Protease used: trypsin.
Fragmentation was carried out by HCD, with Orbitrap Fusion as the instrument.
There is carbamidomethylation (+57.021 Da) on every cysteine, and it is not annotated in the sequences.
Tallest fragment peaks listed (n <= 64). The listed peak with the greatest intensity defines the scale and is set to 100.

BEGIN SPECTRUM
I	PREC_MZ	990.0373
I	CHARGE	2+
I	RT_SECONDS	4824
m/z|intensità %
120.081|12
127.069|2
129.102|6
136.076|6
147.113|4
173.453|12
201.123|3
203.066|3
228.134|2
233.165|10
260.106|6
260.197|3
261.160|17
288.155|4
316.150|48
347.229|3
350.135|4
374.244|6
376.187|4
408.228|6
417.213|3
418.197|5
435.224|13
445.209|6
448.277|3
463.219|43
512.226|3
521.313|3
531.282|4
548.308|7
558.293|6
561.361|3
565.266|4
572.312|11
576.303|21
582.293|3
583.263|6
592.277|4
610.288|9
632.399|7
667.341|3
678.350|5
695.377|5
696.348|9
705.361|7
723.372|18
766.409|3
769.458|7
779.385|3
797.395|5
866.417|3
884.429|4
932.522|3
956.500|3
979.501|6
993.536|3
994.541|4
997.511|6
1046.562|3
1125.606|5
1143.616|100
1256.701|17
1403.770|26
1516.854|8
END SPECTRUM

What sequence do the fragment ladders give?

At charge 2+, a precursor m/z of 990.0373 gives a neutral mass of 1978.060 Da.

Reading the y ions from the C-terminus, with water plus a proton (19.018) as the start:
y1 147.113: +128.095 = K
y2 260.197: +113.084 = L/I
y3 347.229: +87.032 = S
y4 448.277: +101.048 = T
y5 561.361: +113.084 = L/I
y6 632.399: +71.038 = A
y7 769.458: +137.059 = H
y8 932.522: +163.064 = Y
y9 1046.562: +114.040 = N
y10 1143.616: +97.054 = P
y11 1256.701: +113.085 = L/I
y12 1403.770: +147.069 = F
y13 1516.854: +113.084 = L/I
Step from the last y ion to MH+: 462.21 = residues left unassigned

b ladder from the N-terminus, baseline proton = 1.007:
b2 203.066: +202.059 = a gap consistent with A + M, or D + S
b3 316.150: +113.084 = L/I
b4 463.219: +147.069 = F
b5 576.303: +113.084 = L/I
b6 723.372: +147.069 = F

Together the steps give (202.059 Da)LFLFLPNYHALTSLK, with each open stretch written as its mass. Read L as L or I.

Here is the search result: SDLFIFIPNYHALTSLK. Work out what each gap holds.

The gap of 202.059 is SD, calculated 202.059.
Whole peptide: calculated 1978.056 Da, measured 1978.060.

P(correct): 99%
Peaks accounted for:
120.081  imm F
129.102  y1-H2O+
136.076  imm Y
147.113  y1+
201.123  int SL
203.066  b2+
233.165  int LF-CO
260.197  y2+
261.160  int LF
288.155  a3+
316.150  b3+
347.229  y3+
374.244  int LFI
376.187  int DLF
408.228  int FIF
435.224  a4+
445.209  b4-H2O+
448.277  y4+
463.219  b4+
512.226  int PNYH
521.313  int LFIF
548.308  a5+
558.293  b5-H2O+
561.361  y5+
572.312  y10++
576.303  b5+
583.263  int PNYHA
632.399  y6+
695.377  a6+
696.348  int PNYHAL
705.361  b6-H2O+
723.372  b6+
769.458  y7+
932.522  y8+
1046.562  y9+
1125.606  y10-H2O+
1143.616  y10+
1256.701  y11+
1403.770  y12+
1516.854  y13+